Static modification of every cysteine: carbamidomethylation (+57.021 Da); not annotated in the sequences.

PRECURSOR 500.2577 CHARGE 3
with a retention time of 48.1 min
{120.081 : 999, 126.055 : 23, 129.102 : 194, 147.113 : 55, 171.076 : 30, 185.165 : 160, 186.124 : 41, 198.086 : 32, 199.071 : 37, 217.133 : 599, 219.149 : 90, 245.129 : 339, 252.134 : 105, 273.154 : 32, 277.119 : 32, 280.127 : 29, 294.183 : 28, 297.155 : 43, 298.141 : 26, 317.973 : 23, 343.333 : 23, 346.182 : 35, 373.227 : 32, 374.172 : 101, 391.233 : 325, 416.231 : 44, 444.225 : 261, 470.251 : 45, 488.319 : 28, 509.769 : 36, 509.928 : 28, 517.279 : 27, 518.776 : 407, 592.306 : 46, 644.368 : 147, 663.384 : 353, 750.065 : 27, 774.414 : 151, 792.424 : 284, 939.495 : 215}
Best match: QSVFPFESGKPFK isolated at M+1, high, 85%; alternatively Q[Deamidated]SVFPFESGKPFK, very low, 5%
Modifications: none | Molecular formula: C72H104N16O19 | Calculated mass: 1496.7664 Da | Backbone bonds with an ion: 8 of 12 | From protein: Galectin-3 (LGALS3, P17931) | Location: 187-199 | Taxon: Homo sapiens | Observed mass: 1497.751 Da (M+1 peak)
Peak assignments, assuming the first: y1 = 147.113, y2 = 294.183, y3 = 391.233, y6 = 663.384, y7 = 792.424, y8 = 939.495, y8²⁺ = 470.251, y9²⁺ = 518.776, y10²⁺ = 592.306, y1-H2O = 129.102, y7-H2O = 774.414, y9-H2O²⁺ = 509.769, b2-H2O = 198.086, b2-NH3 = 199.071, b3-H2O = 297.155, b3-NH3 = 298.141, b4-H2O = 444.225, GK internal = 186.124, FP-CO internal = 217.133, FP internal = 245.129, SGK internal = 273.154, FE internal = 277.119, PFE internal = 374.172, F immonium = 120.081

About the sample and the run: Organism(s): Homo sapiens. Digestion of the proteins employed trypsin. Fragmentation used: HCD.